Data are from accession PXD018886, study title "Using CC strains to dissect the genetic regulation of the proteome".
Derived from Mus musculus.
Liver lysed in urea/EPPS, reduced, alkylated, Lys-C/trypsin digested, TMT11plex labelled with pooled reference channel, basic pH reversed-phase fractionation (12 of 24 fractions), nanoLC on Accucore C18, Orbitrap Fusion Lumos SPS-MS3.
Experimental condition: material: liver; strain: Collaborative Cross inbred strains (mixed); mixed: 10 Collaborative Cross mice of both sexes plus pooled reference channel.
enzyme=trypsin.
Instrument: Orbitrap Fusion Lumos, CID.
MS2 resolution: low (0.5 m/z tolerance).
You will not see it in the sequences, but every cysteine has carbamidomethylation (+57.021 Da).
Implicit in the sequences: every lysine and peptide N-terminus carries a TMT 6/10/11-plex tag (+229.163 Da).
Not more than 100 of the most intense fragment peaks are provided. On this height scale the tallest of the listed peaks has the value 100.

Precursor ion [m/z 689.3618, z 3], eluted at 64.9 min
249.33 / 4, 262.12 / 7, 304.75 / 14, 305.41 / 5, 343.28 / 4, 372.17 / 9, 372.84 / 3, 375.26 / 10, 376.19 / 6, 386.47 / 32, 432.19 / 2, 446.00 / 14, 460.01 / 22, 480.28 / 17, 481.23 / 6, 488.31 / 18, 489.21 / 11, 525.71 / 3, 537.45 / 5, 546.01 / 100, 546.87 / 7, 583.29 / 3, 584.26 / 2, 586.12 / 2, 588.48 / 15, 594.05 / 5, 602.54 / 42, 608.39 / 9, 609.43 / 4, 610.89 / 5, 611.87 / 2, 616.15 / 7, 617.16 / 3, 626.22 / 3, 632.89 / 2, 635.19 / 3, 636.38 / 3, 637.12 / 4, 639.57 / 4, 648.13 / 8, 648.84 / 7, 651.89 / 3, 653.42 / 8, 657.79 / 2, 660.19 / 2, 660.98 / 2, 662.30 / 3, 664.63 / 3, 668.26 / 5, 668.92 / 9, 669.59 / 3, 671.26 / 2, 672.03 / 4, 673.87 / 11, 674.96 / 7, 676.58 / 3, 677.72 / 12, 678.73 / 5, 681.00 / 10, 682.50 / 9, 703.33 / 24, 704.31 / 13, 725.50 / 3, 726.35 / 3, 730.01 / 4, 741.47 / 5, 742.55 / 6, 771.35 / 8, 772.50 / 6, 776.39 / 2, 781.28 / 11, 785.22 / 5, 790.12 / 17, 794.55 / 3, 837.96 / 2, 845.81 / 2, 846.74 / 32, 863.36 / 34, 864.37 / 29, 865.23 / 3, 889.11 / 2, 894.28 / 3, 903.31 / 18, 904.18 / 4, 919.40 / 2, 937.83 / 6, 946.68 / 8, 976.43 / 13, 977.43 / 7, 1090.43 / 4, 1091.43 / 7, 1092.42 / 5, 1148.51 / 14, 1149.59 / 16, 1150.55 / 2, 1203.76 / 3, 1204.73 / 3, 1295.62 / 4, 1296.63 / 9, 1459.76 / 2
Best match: IHQYFGDLCSQLLSR
Certainty: high
Also possible: none close
PTMs: only the fixed ones
Molecular formula: C89[13C]4H145N24[15N]O26S
Calculated mass: 2065.0618 Da
Error: +0.9 ppm
Intensity explained: 60%
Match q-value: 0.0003
Residues the ladder does not order: S10-Q11
Fragment matches:
262.12 → y2
304.75 → b3++
343.28 → b1
375.26 → y3
386.47 → b4++
432.19 → y7++
460.01 → b5++
480.28 → b2
481.23 → b2 iso1
488.31 → y4
546.01 → b7++ or y9++
602.54 → b8++
608.39 → b3
609.43 → b3 iso1
648.13 → y11++
682.50 → b9++
703.33 → y6
704.31 → y6 iso1
771.35 → b4
781.28 → b11-NH3++ or b11-H2O++
790.12 → b11++
846.74 → b12++
863.36 → y7
903.31 → b13++
946.68 → b14++
976.43 → y8
977.43 → y8 iso1
1090.43 → b7
1091.43 → y9
1092.42 → y9 iso1
1148.51 → y10
1295.62 → y11